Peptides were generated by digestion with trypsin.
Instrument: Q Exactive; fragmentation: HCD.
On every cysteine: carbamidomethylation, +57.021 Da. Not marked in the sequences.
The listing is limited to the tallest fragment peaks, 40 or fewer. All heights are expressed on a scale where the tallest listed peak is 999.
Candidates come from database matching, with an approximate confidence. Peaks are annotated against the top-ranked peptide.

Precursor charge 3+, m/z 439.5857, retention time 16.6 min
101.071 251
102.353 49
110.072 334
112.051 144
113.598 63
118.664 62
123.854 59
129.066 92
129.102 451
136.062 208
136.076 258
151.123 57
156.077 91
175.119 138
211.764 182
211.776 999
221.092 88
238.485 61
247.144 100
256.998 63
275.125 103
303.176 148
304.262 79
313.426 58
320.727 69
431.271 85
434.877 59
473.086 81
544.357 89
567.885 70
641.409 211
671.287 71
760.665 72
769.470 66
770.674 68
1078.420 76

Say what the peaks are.
ion	m/z
imm Q	101.071
imm Y	136.076
y1	175.119
y3	303.176
y4	431.271
y5	544.357
y6	641.409
y7	769.470

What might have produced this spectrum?
  KYGAQQPLKGAR (confidence 99%)